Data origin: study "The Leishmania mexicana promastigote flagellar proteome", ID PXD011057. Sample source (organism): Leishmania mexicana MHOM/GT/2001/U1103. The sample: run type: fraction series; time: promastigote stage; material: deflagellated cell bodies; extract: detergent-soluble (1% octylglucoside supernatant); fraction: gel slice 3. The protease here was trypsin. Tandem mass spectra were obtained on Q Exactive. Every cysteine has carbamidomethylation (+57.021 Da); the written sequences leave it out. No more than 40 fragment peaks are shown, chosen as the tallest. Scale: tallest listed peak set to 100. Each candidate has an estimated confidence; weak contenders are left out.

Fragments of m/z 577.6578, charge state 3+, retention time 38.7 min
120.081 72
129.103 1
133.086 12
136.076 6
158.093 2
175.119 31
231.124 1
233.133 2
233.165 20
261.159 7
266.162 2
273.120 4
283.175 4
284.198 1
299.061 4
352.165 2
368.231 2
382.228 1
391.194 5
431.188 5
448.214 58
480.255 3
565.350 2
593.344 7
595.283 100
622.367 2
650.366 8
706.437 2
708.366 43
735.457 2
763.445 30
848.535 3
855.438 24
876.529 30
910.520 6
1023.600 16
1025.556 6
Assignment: KHDVILGLFLFGTDR
Confidence in the match: 0.99
Modifications: none
Chemical formula: C81H127N21O21
Monoisotopic mass: 1729.9515 Da
Precursor mass error: +0.0 ppm
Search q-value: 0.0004
Source protein: HpcH/HpaI aldolase/citrate lyase domain-containing protein (LMXM_25_2010, E9AXT3)
Order taken from the database: K1-H2, D3-V4, T13-D14
Ions assigned: Imm-F (120.081); y1-NH3 (158.093); y1 (175.119); int(LF-CO) (233.165); int(LF) (261.159); b2 (266.162); y2-NH3 (273.120); int(ILG) (284.198); int(HDV) (352.165); b7++ (382.228); y3 (391.194); y4-NH3 (431.188); y4 (448.214); b4 (480.255); a5 (565.350); b5 (593.344); y5 (595.283); b6 (706.437); y6 (708.366); a7 (735.457); b7 (763.445); a8 (848.535); y7 (855.438); b8 (876.529); b9 (1023.600); y9 (1025.556)